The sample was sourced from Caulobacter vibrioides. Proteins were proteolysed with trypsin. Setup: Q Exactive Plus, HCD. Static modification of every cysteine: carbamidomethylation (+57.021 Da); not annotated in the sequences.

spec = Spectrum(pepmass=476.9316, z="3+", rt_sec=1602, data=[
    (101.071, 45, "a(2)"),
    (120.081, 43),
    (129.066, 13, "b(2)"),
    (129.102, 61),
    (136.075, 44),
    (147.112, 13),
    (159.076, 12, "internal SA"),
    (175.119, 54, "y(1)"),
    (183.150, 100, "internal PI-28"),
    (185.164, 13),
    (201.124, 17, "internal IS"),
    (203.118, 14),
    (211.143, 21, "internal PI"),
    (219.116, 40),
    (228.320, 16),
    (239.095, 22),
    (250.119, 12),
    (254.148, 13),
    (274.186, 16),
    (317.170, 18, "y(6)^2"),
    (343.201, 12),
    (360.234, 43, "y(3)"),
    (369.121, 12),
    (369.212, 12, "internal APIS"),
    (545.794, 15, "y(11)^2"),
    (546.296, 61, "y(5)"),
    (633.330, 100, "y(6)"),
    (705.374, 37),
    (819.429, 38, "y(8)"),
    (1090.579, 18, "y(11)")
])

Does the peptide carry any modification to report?
Negative.

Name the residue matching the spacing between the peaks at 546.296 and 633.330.
With a residue mass of 87.032, serine (S) matches the gap of 87.034.

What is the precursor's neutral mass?
It is 1427.773 Da, since (m/z − 1.00728) × 3 gives that value.

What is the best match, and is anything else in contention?
1. GAPISALSVSADGKR: 99%

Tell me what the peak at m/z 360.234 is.
Assignment for m/z 360.234: y(3), i.e. the last 3 residues (GKR), charge 1+.

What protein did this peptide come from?
Vegetatible incompatibility protein HET-E-1 (CCNA_00326, A0A0H3C517), residues 303 to 317.

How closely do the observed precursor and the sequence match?
The m/z calculates to 476.9317, so the error is -0.2 ppm.

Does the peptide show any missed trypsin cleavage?
1 (after K14).